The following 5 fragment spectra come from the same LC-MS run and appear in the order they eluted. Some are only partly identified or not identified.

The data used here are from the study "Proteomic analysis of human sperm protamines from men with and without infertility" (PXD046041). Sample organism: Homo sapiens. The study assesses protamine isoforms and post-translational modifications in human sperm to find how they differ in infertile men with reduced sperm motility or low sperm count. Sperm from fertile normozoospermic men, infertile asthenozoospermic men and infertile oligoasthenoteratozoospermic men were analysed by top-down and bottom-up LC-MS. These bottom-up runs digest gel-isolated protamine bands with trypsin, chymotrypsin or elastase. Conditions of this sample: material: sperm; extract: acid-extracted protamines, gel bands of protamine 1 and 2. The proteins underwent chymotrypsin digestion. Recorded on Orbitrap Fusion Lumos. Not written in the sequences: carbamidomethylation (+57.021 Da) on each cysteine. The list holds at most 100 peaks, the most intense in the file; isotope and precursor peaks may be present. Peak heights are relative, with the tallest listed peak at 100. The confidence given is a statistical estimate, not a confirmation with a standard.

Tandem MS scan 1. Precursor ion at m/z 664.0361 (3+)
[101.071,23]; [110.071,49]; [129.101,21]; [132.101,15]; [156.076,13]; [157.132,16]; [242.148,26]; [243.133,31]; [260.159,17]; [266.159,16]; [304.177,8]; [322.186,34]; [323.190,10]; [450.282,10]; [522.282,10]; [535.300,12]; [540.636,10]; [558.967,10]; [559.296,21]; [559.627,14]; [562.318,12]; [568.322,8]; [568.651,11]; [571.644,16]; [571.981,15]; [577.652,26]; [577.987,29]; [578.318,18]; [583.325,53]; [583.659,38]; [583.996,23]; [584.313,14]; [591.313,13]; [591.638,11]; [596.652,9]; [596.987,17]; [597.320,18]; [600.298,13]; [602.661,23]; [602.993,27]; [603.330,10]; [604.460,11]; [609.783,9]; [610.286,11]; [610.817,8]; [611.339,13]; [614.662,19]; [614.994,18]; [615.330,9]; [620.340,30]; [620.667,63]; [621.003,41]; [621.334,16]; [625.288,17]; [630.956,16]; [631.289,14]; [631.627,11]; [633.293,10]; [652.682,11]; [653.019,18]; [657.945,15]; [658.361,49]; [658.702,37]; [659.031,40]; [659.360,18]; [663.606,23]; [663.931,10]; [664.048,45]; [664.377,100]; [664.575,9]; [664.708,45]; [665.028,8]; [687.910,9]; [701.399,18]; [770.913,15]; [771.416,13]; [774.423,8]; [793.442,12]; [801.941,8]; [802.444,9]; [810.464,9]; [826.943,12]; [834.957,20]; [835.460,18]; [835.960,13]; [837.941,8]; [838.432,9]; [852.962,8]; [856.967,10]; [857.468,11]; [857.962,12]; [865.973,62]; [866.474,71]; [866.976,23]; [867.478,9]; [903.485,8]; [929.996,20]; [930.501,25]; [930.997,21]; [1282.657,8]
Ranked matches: {"ALHKTTKSQRHLGGSQQL": 0.90}
Molecular formula: C84H144N30O26
Monoisotopic mass: 1989.0868 Da
Intensity explained: 38%
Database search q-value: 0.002
Order not fixed by the main ion series: A1-L2, T5-L12, G13-S15
Matched peaks:
y1 132.101
y2 260.159
y14(2+) 770.913
y15(2+) 834.957
y16(2+) 903.485
y16(3+) 602.661
b3 322.186
b4 450.282
b12(2+) 701.399
b15(2+) 801.941
b16(2+) 865.973
b17(2+) 929.996
y2-18 242.148
y2-17 243.133
b3-18 304.177
b15-17(2+) 793.442
b16-18(2+) 856.967
a2 157.132
prec-17(3+) 658.361
immonium Q 101.071
immonium H 110.071
b3 13C 323.190
y16(3+) 13C 602.993
y16(3+) 13C2 603.330
y14(2+) 13C 771.416
b15(2+) 13C 802.444
y15(2+) 13C 835.460
y15(2+) 13C2 835.960
b16-18(2+) 13C 857.468
b16-18(2+) 13C2 857.962
b16(2+) 13C 866.474
b16(2+) 13C2 866.976
b16(2+) 13C3 867.478
b17(2+) 13C 930.501
b17(2+) 13C2 930.997

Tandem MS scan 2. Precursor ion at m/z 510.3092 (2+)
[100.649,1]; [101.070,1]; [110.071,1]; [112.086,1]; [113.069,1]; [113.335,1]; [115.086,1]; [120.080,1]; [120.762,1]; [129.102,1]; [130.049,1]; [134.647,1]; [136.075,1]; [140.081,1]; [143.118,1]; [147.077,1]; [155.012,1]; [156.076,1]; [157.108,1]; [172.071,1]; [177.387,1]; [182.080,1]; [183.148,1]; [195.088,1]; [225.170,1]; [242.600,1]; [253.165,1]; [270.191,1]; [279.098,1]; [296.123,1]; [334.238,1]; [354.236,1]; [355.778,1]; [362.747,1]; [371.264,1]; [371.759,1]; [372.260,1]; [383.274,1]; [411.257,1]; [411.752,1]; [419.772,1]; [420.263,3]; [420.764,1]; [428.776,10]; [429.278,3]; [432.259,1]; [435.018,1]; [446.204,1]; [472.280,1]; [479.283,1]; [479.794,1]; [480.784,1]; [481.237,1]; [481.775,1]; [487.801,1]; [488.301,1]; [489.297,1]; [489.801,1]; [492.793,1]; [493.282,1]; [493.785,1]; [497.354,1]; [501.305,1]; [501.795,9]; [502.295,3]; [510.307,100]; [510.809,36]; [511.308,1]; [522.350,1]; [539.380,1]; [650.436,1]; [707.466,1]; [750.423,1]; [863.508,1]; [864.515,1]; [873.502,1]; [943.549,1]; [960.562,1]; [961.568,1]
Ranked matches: {"RLLRKGNY": 0.98}
Molecular formula: C45H78N16O11
Monoisotopic mass: 1018.6036 Da
Intensity explained: 85%
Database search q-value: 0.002
Order not fixed by the main ion series: none
Matched peaks:
y1 182.080
y2 296.123
y4 481.237
y6 750.423
y7 863.508
y7(2+) 432.259
b2 270.191
b3 383.274
b4 539.380
b5(2+) 334.238
b6(2+) 362.747
b7(2+) 419.772
y2-17 279.098
b2-17 253.165
b4-17 522.350
b5-17 650.436
b6-17 707.466
b6-17(2+) 354.236
b7-17(2+) 411.257
prec-18(2+) 501.305
prec-17(2+) 501.795
prec(2+) 510.307
immonium R-17 112.086
immonium Y 136.075
prec-17(2+) 13C 502.295
prec(2+) 13C 510.809
prec(2+) 13C2 511.308
y7 13C 864.515

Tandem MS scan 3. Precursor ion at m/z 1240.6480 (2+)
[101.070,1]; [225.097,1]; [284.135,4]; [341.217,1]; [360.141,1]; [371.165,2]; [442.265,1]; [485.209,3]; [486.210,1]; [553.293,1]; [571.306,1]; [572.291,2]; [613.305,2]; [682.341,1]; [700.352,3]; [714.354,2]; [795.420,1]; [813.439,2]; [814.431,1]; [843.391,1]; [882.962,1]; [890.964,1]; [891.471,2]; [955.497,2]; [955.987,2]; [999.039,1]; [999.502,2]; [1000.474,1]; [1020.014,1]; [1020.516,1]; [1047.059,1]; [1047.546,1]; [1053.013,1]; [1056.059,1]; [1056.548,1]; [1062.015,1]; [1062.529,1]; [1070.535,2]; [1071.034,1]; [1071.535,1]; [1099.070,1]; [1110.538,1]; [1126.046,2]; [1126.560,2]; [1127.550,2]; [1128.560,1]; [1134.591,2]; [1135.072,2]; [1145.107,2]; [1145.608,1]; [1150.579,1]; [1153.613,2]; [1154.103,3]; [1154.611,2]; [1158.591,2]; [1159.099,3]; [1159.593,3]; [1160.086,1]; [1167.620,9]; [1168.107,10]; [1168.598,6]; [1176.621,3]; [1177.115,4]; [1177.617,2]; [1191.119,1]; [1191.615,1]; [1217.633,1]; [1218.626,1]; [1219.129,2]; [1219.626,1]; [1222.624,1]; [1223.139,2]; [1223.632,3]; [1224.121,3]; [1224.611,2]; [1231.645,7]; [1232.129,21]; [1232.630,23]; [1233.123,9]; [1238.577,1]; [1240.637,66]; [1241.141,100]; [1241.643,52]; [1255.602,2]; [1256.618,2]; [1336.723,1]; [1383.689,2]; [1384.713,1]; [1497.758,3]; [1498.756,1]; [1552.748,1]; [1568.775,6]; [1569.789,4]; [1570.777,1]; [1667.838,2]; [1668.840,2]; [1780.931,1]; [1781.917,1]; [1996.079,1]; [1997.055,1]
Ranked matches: {"VLQTEELVANKQQRETKNSHQ": 0.99}
Molecular formula: C103H174N34O37
Monoisotopic mass: 2479.2779 Da
Intensity explained: 83%
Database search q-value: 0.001
Order not fixed by the main ion series: none
Matched peaks:
y2 284.135
y3 371.165
y4 485.209
y5 613.305
y6 714.354
y7 843.391
y8 999.502
y10 1255.602
y11 1383.689
y12 1497.758
y13 1568.775
y14 1667.838
y15 1780.931
y15(2+) 890.964
y16(2+) 955.497
y17(2+) 1020.014
y18(2+) 1070.535
y19(2+) 1134.591
y20(2+) 1191.119
b3 341.217
b4 442.265
b5 571.306
b6 700.352
b7 813.439
b17 1996.079
b19(2+) 1099.070
b20(2+) 1167.620
y9-17 1110.538
y10-17 1238.577
y18-17(2+) 1062.015
y19-17(2+) 1126.046
b5-18 553.293
b6-18 682.341
b7-18 795.420
b12-17 1336.723
b18-17(2+) 1047.059
b20-18(2+) 1158.591
b20-17(2+) 1159.099
prec-18(2+) 1231.645
prec-17(2+) 1232.129
prec(2+) 1240.637
internal SH 225.097
internal TEE 360.141
immonium Q 101.070
y4 13C 486.210
y15(2+) 13C 891.471
y17(2+) 13C 1020.516
y18(2+) 13C 1071.034
y18(2+) 13C2 1071.535
b20-17(2+) 13C 1159.593
b20-17(2+) 13C2 1160.086
y20(2+) 13C 1191.615
prec-17(2+) 13C 1232.630
prec-17(2+) 13C2 1233.123
prec(2+) 13C 1241.141
prec(2+) 13C2 1241.643
y12 13C 1498.756
y13 13C 1569.789
y14 13C 1668.840

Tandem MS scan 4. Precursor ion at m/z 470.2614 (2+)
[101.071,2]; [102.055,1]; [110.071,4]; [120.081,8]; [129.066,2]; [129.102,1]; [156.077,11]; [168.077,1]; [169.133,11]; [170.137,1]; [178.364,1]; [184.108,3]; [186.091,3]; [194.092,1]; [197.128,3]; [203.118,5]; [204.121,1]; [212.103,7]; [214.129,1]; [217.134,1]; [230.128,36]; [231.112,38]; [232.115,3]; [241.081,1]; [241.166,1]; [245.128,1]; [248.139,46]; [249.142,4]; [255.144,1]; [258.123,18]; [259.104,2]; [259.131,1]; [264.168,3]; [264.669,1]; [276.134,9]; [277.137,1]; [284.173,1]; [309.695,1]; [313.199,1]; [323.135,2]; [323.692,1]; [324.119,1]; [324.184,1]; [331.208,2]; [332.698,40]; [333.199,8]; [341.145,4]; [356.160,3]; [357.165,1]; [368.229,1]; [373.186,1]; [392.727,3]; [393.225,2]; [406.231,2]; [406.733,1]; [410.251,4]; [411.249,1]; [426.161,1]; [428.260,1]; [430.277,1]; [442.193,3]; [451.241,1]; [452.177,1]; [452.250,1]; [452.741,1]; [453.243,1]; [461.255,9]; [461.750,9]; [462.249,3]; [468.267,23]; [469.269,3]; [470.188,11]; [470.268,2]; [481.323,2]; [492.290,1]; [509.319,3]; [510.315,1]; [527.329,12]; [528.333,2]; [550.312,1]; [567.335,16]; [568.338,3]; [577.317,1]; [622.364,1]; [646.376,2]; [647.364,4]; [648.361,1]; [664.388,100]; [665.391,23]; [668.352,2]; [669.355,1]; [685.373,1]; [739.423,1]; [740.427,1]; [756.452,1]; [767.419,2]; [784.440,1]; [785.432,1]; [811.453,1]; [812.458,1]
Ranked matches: {"QFPVGRVH": 0.99}
Molecular formula: C43H66N14O10
Monoisotopic mass: 938.5086 Da
Intensity explained: 70%
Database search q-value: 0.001
Order not fixed by the main ion series: none
Matched peaks:
y1 156.077
y2 255.144
y3 411.249
y4 468.267
y5 567.335
y5(2+) 284.173
y6 664.388
y6(2+) 332.698
y7 811.453
y7(2+) 406.231
b2 276.134
b3 373.186
b6 685.373
b7 784.440
b7(2+) 392.727
y4-17 451.241
y5-17 550.312
y6-17 647.364
y6-17(2+) 324.184
b2-18 258.123
b3-17 356.160
b6-17 668.352
b7-17 767.419
a1 101.071
a2 248.139
a7 756.452
prec-18(2+) 461.255
prec-17(2+) 461.750
internal PV-28 169.133
internal PV 197.128
internal GR 214.129
internal FP-28 217.134
internal FP 245.128
internal VGR 313.199
internal PVGR 410.251
internal PVGRV 509.319
immonium H 110.071
immonium F 120.081
internal PV-28 13C 170.137
a2 13C 249.142
b2 13C 277.137
y6(2+) 13C 333.199
b3-17 13C 357.165
b7(2+) 13C 393.225
y7(2+) 13C 406.733
prec-17(2+) 13C 462.249
y4 13C 469.269
y5 13C 568.338
y6 13C 665.391
b6-17 13C 669.355
y7 13C 812.458

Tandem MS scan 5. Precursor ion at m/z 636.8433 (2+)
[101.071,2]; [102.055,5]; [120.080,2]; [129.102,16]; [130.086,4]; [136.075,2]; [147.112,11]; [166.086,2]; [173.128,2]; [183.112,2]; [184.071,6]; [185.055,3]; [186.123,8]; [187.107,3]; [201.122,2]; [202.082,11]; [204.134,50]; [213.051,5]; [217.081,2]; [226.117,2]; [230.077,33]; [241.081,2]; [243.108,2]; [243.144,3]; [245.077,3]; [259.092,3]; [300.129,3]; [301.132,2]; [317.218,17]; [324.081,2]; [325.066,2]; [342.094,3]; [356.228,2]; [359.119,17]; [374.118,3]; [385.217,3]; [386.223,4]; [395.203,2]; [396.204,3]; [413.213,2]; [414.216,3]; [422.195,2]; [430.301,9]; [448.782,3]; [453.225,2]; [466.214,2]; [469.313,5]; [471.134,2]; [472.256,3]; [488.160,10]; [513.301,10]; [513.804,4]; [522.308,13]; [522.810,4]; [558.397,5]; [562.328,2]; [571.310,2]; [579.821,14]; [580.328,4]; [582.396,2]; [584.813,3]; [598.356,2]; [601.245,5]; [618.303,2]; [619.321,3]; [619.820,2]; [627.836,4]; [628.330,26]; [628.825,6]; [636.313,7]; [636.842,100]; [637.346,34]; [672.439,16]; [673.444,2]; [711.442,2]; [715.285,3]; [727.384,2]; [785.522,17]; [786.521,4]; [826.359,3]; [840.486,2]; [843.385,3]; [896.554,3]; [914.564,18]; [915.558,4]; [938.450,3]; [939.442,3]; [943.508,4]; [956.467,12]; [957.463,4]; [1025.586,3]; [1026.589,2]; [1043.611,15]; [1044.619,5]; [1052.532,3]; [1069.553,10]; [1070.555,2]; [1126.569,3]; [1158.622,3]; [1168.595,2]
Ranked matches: no confident match